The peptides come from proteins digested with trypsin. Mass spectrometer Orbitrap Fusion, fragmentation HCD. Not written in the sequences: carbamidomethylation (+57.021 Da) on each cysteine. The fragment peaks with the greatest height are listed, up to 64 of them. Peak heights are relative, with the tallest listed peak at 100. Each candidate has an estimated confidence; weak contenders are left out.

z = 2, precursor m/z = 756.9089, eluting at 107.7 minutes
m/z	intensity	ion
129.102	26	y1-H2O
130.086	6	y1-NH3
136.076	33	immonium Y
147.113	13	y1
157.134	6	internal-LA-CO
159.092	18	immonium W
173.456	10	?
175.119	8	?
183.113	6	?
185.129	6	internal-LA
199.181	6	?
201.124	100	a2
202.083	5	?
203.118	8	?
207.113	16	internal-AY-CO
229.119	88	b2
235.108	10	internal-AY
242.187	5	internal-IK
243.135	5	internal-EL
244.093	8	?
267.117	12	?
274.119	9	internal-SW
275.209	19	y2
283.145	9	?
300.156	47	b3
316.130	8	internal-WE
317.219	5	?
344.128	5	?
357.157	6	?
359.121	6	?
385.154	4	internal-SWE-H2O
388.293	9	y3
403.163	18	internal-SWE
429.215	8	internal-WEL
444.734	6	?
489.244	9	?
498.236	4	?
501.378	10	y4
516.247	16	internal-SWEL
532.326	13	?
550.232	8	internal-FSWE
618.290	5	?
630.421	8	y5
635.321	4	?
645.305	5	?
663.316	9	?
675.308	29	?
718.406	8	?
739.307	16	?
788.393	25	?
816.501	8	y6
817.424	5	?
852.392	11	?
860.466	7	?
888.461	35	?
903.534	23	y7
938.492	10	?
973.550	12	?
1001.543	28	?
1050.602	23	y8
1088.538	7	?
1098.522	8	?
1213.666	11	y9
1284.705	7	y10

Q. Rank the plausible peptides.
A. DLAYFSWELIKK
Estimated probability: 0.99